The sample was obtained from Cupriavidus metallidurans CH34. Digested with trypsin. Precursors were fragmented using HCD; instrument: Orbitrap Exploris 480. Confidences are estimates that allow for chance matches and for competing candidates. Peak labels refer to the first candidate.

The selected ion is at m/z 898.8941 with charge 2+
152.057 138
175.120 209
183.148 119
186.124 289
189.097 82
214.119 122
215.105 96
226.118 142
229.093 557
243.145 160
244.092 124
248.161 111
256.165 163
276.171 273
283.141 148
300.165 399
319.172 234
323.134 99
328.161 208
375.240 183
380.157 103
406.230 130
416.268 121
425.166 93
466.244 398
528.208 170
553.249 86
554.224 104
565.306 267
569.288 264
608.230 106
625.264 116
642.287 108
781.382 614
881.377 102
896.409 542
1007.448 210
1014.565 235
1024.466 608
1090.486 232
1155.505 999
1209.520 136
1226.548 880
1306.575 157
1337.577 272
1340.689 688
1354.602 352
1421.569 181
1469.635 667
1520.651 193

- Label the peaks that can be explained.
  {"y1 +R": 175.120, "y3 +GS": 319.172, "y4 +F": 466.244, "y5 +V": 565.306, "y7 +SE": 781.382, "y8 +D": 896.409, "y9 +Q": 1024.466, "y10 +M": 1155.505, "y11 +A": 1226.548, "y12 +Q": 1354.602, "y13 +D": 1469.635, "b3 +GGN": 229.093, "b4 +V": 328.161, "b7 +DQA": 642.287, "y9-NH3": 1007.448, "y11-NH3": 1209.520, "y12-NH3": 1337.577, "b6-NH3": 554.224, "b7-NH3": 625.264, "a4": 300.165, "int. NV-CO": 186.124, "int. NV": 214.119, "int. VD": 215.105, "int. DQ": 244.092}

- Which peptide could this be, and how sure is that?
  GGNVDQAMQDSEVFGSR, 99%

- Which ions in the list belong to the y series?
  y1, y3, y4, y5, y7, y8, y9, y10, y11, y12 and y13.

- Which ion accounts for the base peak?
  At m/z 1155.505: y10, corresponding to the last 10 residues (MQDSEVFGSR), charge 1+.

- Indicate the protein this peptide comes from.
  Ferric alcaligin E (aleB, Q1LPC2), residues 454 to 470.

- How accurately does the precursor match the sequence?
  The theoretical m/z is 898.8970, which gives an error of -3.3 ppm.